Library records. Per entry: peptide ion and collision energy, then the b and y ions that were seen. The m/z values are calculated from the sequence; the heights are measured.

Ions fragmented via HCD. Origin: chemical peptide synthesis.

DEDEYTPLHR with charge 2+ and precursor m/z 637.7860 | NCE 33
[522.31]=100 y4
[245.08]=71 b2
[623.36]=57 y5
[786.43]=47 y6
[360.10]=42 b3
[1030.50]=25 y8
[175.12]=24 y1
[489.15]=20 b4
[312.18]=16 y2
[915.47]=16 y7
[515.75]=7 y8^2+
[425.26]=4 y3
[652.21]=3 b5
[753.26]=3 b6
[393.72]=2 y6^2+
[458.24]=2 y7^2+

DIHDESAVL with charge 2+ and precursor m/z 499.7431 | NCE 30
[132.10]=100 y1
[768.32]=100 b7
[867.38]=39 b8
[697.28]=34 b6
[610.25]=32 b5
[231.17]=22 y2
[366.18]=16 b3
[481.20]=15 b4
[229.12]=7 b2
[384.66]=3 b7^2+

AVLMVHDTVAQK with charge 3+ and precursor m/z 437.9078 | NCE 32
[399.71]=100 y7^2+
[171.11]=53 b2
[798.41]=52 y7
[147.11]=48 y1
[661.35]=45 y6
[449.24]=41 y8^2+
[571.31]=32 y10^2+
[514.76]=30 y9^2+
[897.48]=27 y8
[346.21]=22 y3
[546.32]=21 y5
[275.17]=14 y2
[867.44]=14 b8
[445.28]=8 y4
[434.22]=7 b8^2+
[1028.52]=5 y9
[284.20]=3 b3
[620.84]=3 y11^2+

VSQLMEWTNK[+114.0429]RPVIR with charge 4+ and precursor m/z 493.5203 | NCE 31
[772.41]=100 y11^2+
[706.89]=98 y10^2+
[642.37]=85 y9^2+
[828.95]=77 y12^2+
[549.33]=63 y8^2+
[498.81]=24 y7^2+
[187.11]=11 b2
[428.25]=8 b4
[175.12]=7 y1
[315.17]=7 b3
[441.79]=5 y6^2+
[484.32]=4 y4
[515.28]=4 y11^3+
[552.97]=3 y12^3+
[624.67]=3 y14^3+
[320.72]=2 y5^2+
[428.58]=2 y9^3+
[559.29]=2 b5

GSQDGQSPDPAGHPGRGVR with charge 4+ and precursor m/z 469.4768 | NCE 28
[502.28]=100 y10^2+
[335.19]=29 y10^3+
[608.32]=24 y12^2+
[453.75]=11 y9^2+
[651.84]=11 y13^2+
[405.88]=9 y12^3+
[559.79]=9 y11^2+
[418.24]=8 y8^2+
[388.15]=5 b4
[434.89]=5 y13^3+
[145.06]=3 b2
[273.12]=2 b3
[321.20]=2 y6^2+
[573.23]=2 b6
[660.26]=2 b7
[175.12]=1 y1
[389.73]=1 y7^2+

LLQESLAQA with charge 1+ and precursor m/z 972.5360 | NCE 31
[355.23]=100 b3
[571.31]=89 b5
[684.39]=72 b6
[484.28]=63 b4
[227.18]=49 b2
[218.11]=48 y2
[289.15]=42 y3
[755.43]=34 b7

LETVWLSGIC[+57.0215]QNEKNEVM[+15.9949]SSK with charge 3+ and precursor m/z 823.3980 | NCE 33
[243.13]=100 b2
[863.89]=76 y15^2+
[344.18]=67 b3
[1013.47]=54 y17^2+
[920.43]=53 y16^2+
[820.37]=38 y14^2+
[321.18]=36 y3
[468.21]=27 y4
[735.32]=25 y12^2+
[810.37]=18 y7
[567.28]=16 y5
[1469.64]=16 y12
[234.14]=15 y2
[938.46]=15 y8
[1113.53]=12 y19^2+
[1181.55]=12 y10
[147.11]=11 y1
[629.33]=11 b5
[696.32]=10 y6
[1063.01]=9 y18^2+
[1726.77]=9 y15
[443.25]=8 b4
[1639.74]=6 y14

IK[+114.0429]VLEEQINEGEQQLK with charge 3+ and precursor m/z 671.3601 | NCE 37
[702.38]=100 y6
[455.30]=78 b3
[697.42]=75 b5
[945.46]=62 y8
[147.11]=50 y1
[568.38]=49 b4
[356.23]=36 b2
[826.47]=34 b6
[831.42]=34 y7
[388.26]=31 y3
[260.20]=30 y2
[516.31]=29 y4
[954.53]=29 b7
[645.36]=17 y5
[1058.55]=12 y9
[413.74]=8 b6^2+
[349.22]=4 b5^2+
[684.36]=4 b11^2+

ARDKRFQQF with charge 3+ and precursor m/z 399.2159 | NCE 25
[515.78]=100 b8^2+
[451.75]=62 b7^2+
[166.09]=33 y1
[343.17]=15 b3
[314.19]=6 b5^2+
[387.72]=6 b6^2+
[427.24]=4 y6^2+
[228.15]=2 b2
[294.14]=2 y2
[484.75]=2 y7^2+

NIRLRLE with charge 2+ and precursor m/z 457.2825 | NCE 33
[327.21]=100 b5^2+
[530.33]=91 y4
[148.06]=51 y1
[384.24]=46 b3
[261.14]=29 y2
[417.25]=22 y3
[228.13]=20 b2
[383.76]=17 b6^2+
[400.26]=14 y6^2+
[343.72]=12 y5^2+
[497.32]=9 b4

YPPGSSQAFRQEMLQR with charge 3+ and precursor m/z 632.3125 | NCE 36
[817.91]=100 y14^2+
[769.38]=22 y13^2+
[175.12]=9 y1
[740.87]=5 y12^2+
[261.12]=4 b2
[547.30]=4 y4
[546.27]=3 b10^2+
[697.35]=3 y11^2+
[866.43]=3 y15^2+
[589.81]=2 y9^2+
[610.30]=2 b11^2+
[653.84]=2 y10^2+
[804.40]=2 y6
[303.18]=1 y2
[554.29]=1 y8^2+
[676.34]=1 y5

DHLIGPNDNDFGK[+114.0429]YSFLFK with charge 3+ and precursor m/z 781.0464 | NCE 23
[931.94]=100 y15^2+
[366.18]=86 b3
[253.09]=71 b2
[988.48]=71 y16^2+
[479.26]=60 b4
[1045.02]=38 y17^2+
[769.36]=35 b13^2+
[804.43]=34 y6
[625.83]=28 y9^2+
[903.43]=26 y14^2+
[1103.59]=23 y8
[536.28]=18 b5
[1091.48]=18 b10
[294.18]=17 y2
[641.37]=17 y5
[147.11]=13 y1
[552.30]=13 y8^2+
[740.37]=12 y11^2+
[862.41]=10 b8
[1046.57]=9 y7
[407.27]=8 y3
[546.24]=8 b10^2+
[683.35]=7 y10^2+
[523.79]=6 y7^2+
[554.33]=6 y4
[747.38]=6 b7
[850.89]=6 b14^2+
[1238.54]=6 b11
[1250.66]=6 y9
[976.45]=5 b9
[1024.48]=5 b17^2+
[1098.01]=5 b18^2+
[894.40]=3 b15^2+
[967.94]=3 b16^2+
[431.71]=2 b8^2+
[488.73]=2 b9^2+
[619.78]=2 b11^2+
[1295.57]=2 b12
[1365.68]=2 y10

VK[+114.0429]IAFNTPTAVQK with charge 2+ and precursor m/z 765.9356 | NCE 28
[1189.66]=100 y11
[1076.57]=85 y10
[1005.54]=39 y9
[342.21]=36 b2
[858.47]=30 y8
[455.30]=29 b3
[643.38]=29 y6
[716.40]=24 y12^2+
[744.43]=22 y7
[275.17]=16 y2
[526.33]=14 b4
[673.40]=11 b5
[1256.70]=11 b11
[888.49]=10 b7
[445.28]=9 y4
[147.11]=8 y1
[374.24]=8 y3
[1157.63]=8 b10
[787.45]=5 b6
[579.32]=4 b10^2+
[1384.76]=3 b12